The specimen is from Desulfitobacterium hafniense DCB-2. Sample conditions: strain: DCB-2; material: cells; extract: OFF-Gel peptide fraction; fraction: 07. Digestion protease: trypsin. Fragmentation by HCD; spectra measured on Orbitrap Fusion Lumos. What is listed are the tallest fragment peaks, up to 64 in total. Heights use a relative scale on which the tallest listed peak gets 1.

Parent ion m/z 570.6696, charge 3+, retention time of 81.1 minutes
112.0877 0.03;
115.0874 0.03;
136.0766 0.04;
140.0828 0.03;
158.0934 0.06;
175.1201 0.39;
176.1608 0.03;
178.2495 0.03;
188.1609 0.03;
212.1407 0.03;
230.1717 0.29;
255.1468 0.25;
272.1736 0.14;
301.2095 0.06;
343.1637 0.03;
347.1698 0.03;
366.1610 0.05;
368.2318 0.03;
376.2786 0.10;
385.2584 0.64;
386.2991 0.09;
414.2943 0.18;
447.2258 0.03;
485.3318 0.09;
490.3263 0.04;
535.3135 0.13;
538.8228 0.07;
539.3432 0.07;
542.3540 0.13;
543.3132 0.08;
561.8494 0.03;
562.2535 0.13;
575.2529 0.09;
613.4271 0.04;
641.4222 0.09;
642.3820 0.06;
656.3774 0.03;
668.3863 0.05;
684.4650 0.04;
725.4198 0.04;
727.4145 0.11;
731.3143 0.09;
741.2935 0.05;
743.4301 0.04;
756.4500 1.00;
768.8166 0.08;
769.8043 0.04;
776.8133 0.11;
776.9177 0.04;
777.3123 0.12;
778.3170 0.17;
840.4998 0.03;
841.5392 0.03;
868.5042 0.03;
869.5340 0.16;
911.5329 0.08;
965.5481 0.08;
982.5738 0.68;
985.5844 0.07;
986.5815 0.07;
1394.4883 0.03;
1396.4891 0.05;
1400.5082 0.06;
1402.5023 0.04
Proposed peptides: {"[+229.1629]-QGQVTVSLEYK[+229.1629]": 0.90}
Chemical formula: C71[13C]8H130N16[15N]2O23 | Intensity explained: 11% | Organism: Desulfitobacterium hafniense | Observed mass: 1708.987 Da | Order not shown by the fragments: Q1-Q3, S7-L8
Interpreted peaks: 230.17 intact tag; 376.28 y1; 543.31 b3; 539.34 y2; 642.38 b4; 668.39 y3; 136.08 immonium Y; 743.43 b5; 725.42 b5-H2O; 868.50 y5